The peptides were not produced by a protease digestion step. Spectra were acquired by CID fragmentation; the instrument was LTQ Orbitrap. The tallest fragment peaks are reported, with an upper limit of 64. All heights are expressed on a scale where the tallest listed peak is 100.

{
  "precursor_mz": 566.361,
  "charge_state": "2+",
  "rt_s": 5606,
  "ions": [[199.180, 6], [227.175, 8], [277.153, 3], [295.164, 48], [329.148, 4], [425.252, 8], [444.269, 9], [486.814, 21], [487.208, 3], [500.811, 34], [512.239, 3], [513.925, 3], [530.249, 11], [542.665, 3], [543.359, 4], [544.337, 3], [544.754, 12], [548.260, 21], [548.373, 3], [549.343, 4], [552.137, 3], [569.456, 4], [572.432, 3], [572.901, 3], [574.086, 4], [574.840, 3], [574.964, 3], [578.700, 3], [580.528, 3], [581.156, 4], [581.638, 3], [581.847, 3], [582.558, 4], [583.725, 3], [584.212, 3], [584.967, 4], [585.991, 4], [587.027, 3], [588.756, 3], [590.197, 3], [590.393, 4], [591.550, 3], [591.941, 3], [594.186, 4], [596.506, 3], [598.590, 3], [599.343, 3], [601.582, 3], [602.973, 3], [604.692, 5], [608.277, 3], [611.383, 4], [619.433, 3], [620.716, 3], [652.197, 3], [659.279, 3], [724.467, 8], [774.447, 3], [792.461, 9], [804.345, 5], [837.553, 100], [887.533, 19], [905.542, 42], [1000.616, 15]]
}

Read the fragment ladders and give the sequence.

For precursor m/z 566.361 and charge 2+: neutral mass 1130.707 Da.

From the C-terminus, the y series, with water plus one proton (19.018) as its origin:
y2 295.164: +276.146 = a mass that would fit L/I + Y
y 792.461: +497.297 = a gap of unknown composition
y 905.542: +113.081 = L/I
Between the last y ion and the whole peptide (MH+): 226.17 = perhaps L/I + L/I

b ions: N-terminus first, starting mass one proton (1.007):
b2 227.175: +226.168 = perhaps L/I + L/I
b 611.383: +384.208 = a gap of unknown composition
b 724.467: +113.084 = L/I
b 837.553: +113.086 = L/I
b 1000.616: +163.063 = Y
Last b ion to whole peptide (MH+, less water): 113.09 = L/I

Between the cleavages of b 611.383 and y 792.461, by the precursor mass: 271.12 = a mass that would fit D + R

Combined: <gap 226.168>L<gap 271.12>LLYL. These steps give only the mass of each gap. L = Leu or Ile.

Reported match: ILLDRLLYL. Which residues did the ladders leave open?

226.168 Da is IL, whose residues add up to 226.168.
271.12 Da is DR, whose residues add up to 271.128.
Total: 1130.706 Da calculated, 1130.707 Da from the precursor.

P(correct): 0.99
Matched peaks:
* 837.55 = b7
* 295.16 = y2
* 905.54 = y7
* 500.81 = b8²⁺
* 887.53 = y7-H2O
* 1000.62 = b8
* 444.27 = y7-H2O²⁺
* 792.46 = y6
* 724.47 = b6
* 227.18 = b2
* 199.18 = a2
* 611.38 = b5
* 277.15 = y2-H2O
* 774.45 = y6-H2O